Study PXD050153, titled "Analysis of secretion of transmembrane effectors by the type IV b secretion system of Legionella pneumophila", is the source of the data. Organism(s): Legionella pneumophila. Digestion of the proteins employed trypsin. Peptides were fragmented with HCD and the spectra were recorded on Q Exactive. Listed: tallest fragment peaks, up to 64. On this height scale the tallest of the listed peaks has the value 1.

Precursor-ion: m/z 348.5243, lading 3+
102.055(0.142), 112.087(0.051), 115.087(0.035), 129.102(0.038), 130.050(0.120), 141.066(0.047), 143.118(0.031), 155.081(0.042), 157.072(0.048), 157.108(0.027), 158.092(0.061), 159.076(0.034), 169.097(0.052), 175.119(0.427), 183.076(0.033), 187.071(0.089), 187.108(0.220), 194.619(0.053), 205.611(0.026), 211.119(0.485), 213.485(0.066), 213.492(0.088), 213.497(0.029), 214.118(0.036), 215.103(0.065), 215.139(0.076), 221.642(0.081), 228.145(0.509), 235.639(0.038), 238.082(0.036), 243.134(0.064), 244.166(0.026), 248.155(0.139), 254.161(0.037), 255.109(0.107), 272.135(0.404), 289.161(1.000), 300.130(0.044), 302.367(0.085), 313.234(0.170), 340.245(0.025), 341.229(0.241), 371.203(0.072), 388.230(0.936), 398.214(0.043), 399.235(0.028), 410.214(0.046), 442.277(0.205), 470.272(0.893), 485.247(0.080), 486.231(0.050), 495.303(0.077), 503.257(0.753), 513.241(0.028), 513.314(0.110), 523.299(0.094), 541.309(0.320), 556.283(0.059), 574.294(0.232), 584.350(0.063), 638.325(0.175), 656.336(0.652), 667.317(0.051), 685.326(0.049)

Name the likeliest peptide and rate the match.
- ARIEADVNR (near certain)

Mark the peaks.
m/z 102.055: Imm-E
m/z 112.087: Imm-R-NH3
m/z 157.108: y1-H2O
m/z 158.092: y1-NH3
m/z 159.076: internal-AD-CO
m/z 175.119: y1
m/z 187.071: internal-AD
m/z 187.108: internal-DV-CO
m/z 194.619: y3++
m/z 211.119: b2-NH3
m/z 214.118: internal-VN
m/z 215.103: internal-DV
m/z 215.139: internal-IE-CO
m/z 228.145: b2
m/z 235.639: b4++
m/z 243.134: internal-IE
m/z 272.135: y2-NH3
m/z 289.161: y2
m/z 313.234: a3
m/z 341.229: b3
m/z 371.203: y3-NH3
m/z 388.230: y3
m/z 399.235: internal-RIE
m/z 442.277: a4
m/z 470.272: b4
m/z 485.247: y4-H2O
m/z 486.231: y4-NH3
m/z 503.257: y4
m/z 513.314: a5
m/z 523.299: b5-H2O
m/z 541.309: b5
m/z 556.283: y5-H2O
m/z 574.294: y5
m/z 638.325: b6-H2O
m/z 656.336: b6
m/z 685.326: y6-H2O

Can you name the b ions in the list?
b2, b3, b4, b5 and b6.

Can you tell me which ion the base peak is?
mz=289.161; ion=y2; description=the last 2 residues (NR), charge 1+

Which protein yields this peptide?
Major outer membrane protein (C3928_00135, A0A2S6F907), residues 153 to 161; number of other genes with the same peptide: 8.